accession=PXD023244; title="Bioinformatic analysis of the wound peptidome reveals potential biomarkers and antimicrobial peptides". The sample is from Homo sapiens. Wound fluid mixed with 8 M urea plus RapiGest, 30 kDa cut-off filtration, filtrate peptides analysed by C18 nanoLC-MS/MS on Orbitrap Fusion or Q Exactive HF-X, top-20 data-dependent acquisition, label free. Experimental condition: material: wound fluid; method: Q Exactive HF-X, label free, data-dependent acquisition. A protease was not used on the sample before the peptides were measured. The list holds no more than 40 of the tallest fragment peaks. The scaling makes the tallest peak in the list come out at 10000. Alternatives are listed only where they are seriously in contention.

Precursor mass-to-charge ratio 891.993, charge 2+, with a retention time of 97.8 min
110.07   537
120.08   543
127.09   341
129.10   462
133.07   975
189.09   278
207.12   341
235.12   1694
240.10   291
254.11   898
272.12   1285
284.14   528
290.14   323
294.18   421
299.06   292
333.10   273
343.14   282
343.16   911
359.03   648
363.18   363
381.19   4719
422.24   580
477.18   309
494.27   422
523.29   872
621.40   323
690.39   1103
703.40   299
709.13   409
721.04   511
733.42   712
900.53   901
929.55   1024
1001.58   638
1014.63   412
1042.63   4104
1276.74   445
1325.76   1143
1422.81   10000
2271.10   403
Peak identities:
* 284.14 = y2 +HQ
* 381.19 = y3 +P
* 494.27 = y4 +I
* 690.39 = y6 +PV
* 900.53 = y8 +PL
* 1001.58 = y9 +T
* 1325.76 = y12 +PVQ
* 1422.81 = y13 +P
* 189.09 = b2 +ST
* 290.14 = b3 +T
* 363.18 = y3-H2O
* 703.40 = y13-NH3 2+
* 272.12 = b3-H2O
* 343.16 = b4-H2O
* 207.12 = int. PH-CO
* 235.12 = int. PH
* 294.18 = int. PPV
* 422.24 = int. PPVQ
* 523.29 = int. PPVQT
* 110.07 = imm H
Possible identities:
#1 STTAPPVQTPLPVIPHQ, probability 0.99
PTMs: none; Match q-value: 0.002; Protein's organism: Homo sapiens; Measured neutral mass: 1781.971 Da; Order not fixed by the main ion series: S1-T2, P6-Q8, P10-L11, P12-V13, H16-Q17